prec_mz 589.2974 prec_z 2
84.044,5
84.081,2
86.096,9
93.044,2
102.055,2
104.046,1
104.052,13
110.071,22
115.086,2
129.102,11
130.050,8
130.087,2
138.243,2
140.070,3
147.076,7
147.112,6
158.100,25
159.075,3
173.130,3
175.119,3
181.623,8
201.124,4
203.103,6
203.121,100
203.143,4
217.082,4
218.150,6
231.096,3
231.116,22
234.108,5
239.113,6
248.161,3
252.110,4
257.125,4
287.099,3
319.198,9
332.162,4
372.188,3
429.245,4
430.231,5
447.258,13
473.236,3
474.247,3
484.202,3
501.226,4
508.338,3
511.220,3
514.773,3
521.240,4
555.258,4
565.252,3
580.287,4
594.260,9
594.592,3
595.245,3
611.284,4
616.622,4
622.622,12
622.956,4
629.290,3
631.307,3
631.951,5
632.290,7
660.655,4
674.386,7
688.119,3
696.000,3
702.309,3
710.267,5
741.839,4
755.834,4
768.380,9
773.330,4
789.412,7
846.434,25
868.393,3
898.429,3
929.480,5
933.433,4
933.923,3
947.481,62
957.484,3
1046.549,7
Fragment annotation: 147.112 y_1 +K, 218.150 y_2 +A, 319.198 y_3 +T, 447.258 y_4 +Q, 674.386 y_6 +NI, 789.412 y_7 +D, 846.434 y_8 +G, 947.481 y_9 +T, 474.247 y_9^2+, 1046.549 y_10 +V, 231.116 b_2 +MV, 332.162 b_3 +T, 129.102 y_1-H2O, 130.087 y_1-NH3, 201.124 y_2-NH3, 429.245 y_4-H2O, 430.231 y_4-NH3, 929.480 y_9-H2O, 514.773 y_10-H2O^2+, 203.121 a_2, 580.287 prec-H2O^2+, 159.075 int TG, 287.099 int GDN, 84.044 imm. Q-NH3, 84.081 imm. K-NH3, 86.096 imm. L/I, 104.052 imm. M
Best hit: MVTGDNIQTAK [95%]
Formula: C48H84N14O18S | Calculated mass: 1176.5809 Da | Mass error: -0.5 ppm | Share of listed intensity explained: 56% | Backbone bonds with an ion: 9 of 10 | Observed mass: 1176.580 Da

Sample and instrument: In terms of species, the sample is from Arabidopsis thaliana. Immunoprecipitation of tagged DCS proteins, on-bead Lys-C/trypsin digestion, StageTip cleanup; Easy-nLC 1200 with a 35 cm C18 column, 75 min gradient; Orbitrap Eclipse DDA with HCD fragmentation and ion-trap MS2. Conditions of this sample: genotype: DCS1 overexpression (YFP tag); treatment: immunoprecipitation bait DCS1 (YFP tag). The enzyme used for digestion was trypsin. Ions fragmented via HCD.